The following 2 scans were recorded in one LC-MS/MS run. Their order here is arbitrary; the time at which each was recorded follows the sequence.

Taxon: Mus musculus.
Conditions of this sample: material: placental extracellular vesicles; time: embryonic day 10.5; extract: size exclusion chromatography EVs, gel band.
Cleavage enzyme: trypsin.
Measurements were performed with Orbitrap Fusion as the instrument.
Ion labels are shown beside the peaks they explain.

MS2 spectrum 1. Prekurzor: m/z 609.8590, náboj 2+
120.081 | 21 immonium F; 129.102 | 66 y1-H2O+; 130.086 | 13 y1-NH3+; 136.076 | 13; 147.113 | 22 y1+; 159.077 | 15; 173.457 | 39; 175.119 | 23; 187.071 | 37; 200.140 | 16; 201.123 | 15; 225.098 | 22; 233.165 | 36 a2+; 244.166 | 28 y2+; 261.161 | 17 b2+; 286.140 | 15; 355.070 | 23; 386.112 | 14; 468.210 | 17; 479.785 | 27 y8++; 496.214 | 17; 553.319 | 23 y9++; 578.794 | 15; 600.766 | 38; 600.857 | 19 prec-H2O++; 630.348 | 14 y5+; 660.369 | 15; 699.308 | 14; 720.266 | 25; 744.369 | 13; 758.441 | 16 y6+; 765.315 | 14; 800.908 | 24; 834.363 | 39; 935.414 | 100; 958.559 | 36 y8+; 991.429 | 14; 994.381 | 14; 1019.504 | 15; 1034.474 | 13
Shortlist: {"LFSLKEEKPK": "high, 99%"}
Recorded at 25.3 min

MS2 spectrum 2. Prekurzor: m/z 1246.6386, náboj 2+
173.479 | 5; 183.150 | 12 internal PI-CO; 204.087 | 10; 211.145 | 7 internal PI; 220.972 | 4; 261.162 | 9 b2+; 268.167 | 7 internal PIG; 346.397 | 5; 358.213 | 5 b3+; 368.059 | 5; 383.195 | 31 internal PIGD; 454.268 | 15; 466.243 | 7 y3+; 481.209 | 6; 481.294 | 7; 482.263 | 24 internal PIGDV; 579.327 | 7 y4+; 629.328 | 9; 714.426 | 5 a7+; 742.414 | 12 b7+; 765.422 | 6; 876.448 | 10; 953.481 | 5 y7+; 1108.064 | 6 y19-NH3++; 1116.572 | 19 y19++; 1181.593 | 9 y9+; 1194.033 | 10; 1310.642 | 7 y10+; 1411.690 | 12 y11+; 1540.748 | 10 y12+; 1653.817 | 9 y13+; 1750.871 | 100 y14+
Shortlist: {"IFPIGDVPLETEDLTSWLYQR": "high, 99%"}
Recorded at 152.4 min